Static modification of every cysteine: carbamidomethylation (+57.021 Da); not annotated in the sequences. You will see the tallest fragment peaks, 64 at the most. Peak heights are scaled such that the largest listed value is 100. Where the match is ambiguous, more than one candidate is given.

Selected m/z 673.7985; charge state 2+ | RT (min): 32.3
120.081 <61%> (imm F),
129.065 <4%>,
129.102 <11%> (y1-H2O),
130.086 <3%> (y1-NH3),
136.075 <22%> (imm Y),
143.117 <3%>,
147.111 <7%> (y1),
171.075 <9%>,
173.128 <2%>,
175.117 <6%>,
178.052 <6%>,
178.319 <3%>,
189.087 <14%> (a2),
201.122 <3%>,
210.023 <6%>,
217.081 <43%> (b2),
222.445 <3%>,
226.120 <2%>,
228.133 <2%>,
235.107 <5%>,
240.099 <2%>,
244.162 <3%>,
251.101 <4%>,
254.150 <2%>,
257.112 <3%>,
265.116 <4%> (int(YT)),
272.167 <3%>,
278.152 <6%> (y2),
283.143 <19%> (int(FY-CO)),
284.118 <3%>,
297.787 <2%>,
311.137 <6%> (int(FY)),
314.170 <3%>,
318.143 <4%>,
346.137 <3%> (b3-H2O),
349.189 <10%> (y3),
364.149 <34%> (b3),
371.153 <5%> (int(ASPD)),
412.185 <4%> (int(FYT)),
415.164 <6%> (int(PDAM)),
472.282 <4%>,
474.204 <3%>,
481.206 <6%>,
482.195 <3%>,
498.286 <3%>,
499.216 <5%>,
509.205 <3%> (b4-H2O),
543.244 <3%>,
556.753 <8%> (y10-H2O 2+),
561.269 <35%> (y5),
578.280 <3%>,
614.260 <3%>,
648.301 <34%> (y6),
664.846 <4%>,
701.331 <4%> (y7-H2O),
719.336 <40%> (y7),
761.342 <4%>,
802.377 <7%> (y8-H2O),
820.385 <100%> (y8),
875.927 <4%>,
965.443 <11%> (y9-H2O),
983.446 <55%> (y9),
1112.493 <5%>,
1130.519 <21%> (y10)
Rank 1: TDFYTASPDAMK - 99%
Molecular formula: C59H87N13O21S
Error: -2.6 ppm
Cleavages seen: 9 of 11
Observed mass: 1345.582 Da

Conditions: The protease here was trypsin. Tandem mass spectra were obtained on LTQ Orbitrap Elite by means of HCD fragmentation.